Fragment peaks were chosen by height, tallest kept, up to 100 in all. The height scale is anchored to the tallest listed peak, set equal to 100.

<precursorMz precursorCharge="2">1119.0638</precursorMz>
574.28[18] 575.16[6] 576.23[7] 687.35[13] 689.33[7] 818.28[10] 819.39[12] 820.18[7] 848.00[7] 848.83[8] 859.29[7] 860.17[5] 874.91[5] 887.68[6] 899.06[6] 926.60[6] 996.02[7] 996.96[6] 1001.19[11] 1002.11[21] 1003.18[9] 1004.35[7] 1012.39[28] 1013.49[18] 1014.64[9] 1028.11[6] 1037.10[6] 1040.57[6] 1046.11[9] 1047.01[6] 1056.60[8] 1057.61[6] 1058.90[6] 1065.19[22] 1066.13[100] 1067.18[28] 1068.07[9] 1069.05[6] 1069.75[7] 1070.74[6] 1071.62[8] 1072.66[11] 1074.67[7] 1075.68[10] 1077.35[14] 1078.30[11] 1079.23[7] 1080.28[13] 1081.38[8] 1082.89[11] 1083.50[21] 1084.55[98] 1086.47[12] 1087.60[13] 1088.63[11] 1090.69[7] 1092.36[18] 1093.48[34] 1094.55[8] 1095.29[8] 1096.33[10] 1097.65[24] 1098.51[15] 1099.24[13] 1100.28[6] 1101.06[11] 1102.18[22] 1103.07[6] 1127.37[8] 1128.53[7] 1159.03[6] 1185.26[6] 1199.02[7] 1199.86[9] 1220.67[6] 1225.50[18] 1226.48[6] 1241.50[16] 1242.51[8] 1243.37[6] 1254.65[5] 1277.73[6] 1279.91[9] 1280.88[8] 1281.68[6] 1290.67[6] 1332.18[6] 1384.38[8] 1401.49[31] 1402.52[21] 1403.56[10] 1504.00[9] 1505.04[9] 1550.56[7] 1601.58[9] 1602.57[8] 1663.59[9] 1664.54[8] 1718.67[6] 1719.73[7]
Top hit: VFFIESIC[Carbamidomethyl]NDPDIIAENIK - good, 90%
Mods: carbamidomethylation on C8; Chemical formula: C101H157N23O32S; Theoretical neutral mass: 2236.1086 Da; Bond coverage: 8 of 18; Order not shown by the fragments: V1-F2, F3-E5, S6-I7, P11-I13, A15-K19
Identified fragments: y5 574.28, y6 687.35, y9 1012.39, y10 1127.37, y11 1241.50, y12 1401.49, y14 1601.58, y17++ 996.02, b10 1225.50, b13 1550.56, b14 1663.59, b7-H2O 818.28, b9-H2O 1092.36, b9-NH3 1093.48, y5 isotope 575.16, y9 isotope 1013.49, b9-NH3 isotope 1094.55, y10 isotope 1128.53, b10 isotope 1226.48, y11 isotope 1242.51, y12 isotope 1402.52, y14 isotope 1602.57, b14 isotope 1664.54

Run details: Digest: trypsin. Fragmented by CID. Low-resolution MS/MS; allow 0.5 m/z on fragment masses.